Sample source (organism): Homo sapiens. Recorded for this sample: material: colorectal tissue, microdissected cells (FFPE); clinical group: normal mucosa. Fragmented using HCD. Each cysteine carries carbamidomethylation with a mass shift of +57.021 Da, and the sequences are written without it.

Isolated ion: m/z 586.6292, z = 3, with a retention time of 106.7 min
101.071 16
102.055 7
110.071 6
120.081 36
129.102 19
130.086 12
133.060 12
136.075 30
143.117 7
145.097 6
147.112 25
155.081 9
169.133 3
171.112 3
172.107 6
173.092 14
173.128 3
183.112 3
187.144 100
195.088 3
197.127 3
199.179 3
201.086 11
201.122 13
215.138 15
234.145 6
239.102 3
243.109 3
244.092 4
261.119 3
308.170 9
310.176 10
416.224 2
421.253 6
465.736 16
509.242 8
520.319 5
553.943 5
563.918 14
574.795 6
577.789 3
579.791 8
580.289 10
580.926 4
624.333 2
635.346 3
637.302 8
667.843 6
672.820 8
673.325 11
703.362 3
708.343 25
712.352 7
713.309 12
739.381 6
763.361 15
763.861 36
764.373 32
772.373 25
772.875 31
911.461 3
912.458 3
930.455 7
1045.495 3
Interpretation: TIQAADIDTRSEFYK, 0.99
PTMs: none
Formula: C77H120N20O27
Error: +1.5 ppm
Matched intensity: 65%
Protein: Actin-related protein 2 (ACTR2, P61160)
Protein positions: 285-299
Species: Homo sapiens
Precursor neutral mass: 1756.866 Da
Order taken from the database: T1-I2, T9-R10, S11-F13
Fragment annotation: 101.071 immonium Q | 102.055 immonium E | 120.081 immonium F | 129.102 y1-H2O | 130.086 y1-NH3 | 136.075 immonium Y | 147.112 y1 | 187.144 a2 | 197.127 b2-H2O | 215.138 b2 | 310.176 y2 | 465.736 y7++ | 577.789 b11-H2O++ | 579.791 y9++ | 580.289 y9++ M+1 | 637.302 y10++ | 672.820 y11++ | 673.325 y5 | 708.343 y12++ | 763.361 y13-H2O++ | 763.861 y13-NH3++ | 772.373 y13++ | 772.875 y13++ M+1 | 912.458 y7-H2O | 930.455 y7 | 1045.495 y8